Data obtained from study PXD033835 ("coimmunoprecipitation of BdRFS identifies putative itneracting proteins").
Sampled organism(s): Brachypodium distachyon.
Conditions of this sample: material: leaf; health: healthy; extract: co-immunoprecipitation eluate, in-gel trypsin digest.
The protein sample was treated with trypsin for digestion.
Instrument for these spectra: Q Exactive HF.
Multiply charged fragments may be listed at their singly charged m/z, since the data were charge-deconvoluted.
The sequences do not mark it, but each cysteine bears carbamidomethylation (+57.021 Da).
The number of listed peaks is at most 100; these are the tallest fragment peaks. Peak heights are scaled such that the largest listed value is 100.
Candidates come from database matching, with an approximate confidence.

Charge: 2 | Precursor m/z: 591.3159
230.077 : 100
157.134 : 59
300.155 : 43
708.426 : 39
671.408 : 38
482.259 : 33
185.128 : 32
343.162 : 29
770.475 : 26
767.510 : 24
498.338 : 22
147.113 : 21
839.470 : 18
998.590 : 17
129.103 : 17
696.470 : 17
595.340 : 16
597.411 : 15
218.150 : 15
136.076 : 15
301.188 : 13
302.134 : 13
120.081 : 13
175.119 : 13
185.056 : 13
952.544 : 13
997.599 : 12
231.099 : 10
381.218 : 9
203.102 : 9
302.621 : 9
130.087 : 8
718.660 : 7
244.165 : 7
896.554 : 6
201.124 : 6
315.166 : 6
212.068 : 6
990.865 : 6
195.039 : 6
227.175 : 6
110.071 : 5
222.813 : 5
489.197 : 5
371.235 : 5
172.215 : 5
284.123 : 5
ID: DNLMLITYAK (firm)
Chemical formula: C53H88N12O16S
Mass error: +0.9 ppm
Matched intensity: 44%
Cleavages seen: 8 of 9
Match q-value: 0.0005
From protein: RRM domain-containing protein (LOC100841222, I1HLM8)
Protein positions: 241-250
Observed mass: 1180.617 Da
Interpreted peaks: 129.103 [y1-H2O]; 130.087 [y1-NH3]; 136.076 [immonium Y]; 147.113 [y1]; 201.124 [y2-NH3]; 212.068 [b2-H2O]; 218.150 [y2]; 227.175 [LI internal]; 230.077 [b2]; 315.166 [a3]; 343.162 [b3]; 381.218 [y3]; 482.259 [y4]; 595.340 [y5]; 708.426 [y6]; 839.470 [y7]; 952.544 [y8]